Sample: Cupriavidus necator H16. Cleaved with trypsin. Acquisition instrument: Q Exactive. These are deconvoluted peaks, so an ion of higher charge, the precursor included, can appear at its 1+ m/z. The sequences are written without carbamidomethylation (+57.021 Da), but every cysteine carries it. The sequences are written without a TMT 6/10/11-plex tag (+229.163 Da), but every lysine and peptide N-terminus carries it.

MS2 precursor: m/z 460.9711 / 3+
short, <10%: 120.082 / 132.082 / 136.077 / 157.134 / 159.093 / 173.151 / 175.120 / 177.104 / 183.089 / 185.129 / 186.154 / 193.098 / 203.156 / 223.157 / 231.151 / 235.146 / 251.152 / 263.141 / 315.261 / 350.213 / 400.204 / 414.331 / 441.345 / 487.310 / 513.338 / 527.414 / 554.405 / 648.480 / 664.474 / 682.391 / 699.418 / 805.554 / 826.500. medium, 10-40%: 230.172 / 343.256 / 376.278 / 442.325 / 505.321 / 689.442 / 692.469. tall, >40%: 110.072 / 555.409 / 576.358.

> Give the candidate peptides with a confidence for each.
LVLHIAEK
Match probability: 99%

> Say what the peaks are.
110.072 -> immonium H, 157.134 -> int IA-CO, 185.129 -> int IA, 223.157 -> int LH-CO, 230.172 -> tag ion, 251.152 -> int LH, 315.261 -> a1, 343.256 -> b1, 376.278 -> y1, 414.331 -> a2, 442.325 -> b2, 487.310 -> y2-H2O, 505.321 -> y2, 527.414 -> a3, 555.409 -> b3, 576.358 -> y3, 664.474 -> a4, 689.442 -> y4, 692.469 -> b4, 805.554 -> b5, 826.500 -> y5